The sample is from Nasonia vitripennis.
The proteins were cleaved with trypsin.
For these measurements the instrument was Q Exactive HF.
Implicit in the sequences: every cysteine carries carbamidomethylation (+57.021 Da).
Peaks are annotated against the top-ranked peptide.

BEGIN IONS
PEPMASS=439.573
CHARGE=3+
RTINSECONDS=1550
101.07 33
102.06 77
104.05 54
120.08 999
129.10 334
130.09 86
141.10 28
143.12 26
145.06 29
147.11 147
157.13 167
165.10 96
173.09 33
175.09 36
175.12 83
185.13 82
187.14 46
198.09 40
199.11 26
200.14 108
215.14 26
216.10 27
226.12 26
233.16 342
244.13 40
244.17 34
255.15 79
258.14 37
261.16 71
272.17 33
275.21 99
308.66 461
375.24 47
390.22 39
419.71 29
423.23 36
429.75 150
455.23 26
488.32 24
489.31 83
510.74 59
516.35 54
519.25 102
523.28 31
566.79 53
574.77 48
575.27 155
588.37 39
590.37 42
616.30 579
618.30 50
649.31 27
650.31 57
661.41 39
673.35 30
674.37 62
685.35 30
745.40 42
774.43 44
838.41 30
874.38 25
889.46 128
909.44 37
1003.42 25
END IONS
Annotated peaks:
ion	m/z
y1-H2O+	129.10
a2+	157.13
y1+	147.11
y8+	889.46
y2+	275.21
y1-NH3+	130.09
y4+	489.31
b2+	185.13
y11++	566.79
y7+	774.43
y5+	588.37
a3+	244.17
y10++	523.28
Interpretation: LASGVDDAVVDKK
Probability correct: 99%
Modified residues: none
Elemental formula: C56H97N15O21
Theoretical neutral mass: 1315.6983 Da
Cleavages seen: 8 of 12
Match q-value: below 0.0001
Precursor neutral mass: 1315.697 Da
Order not fixed by the main ion series: L1-A2, G4-V5, D7-A8, V10-D11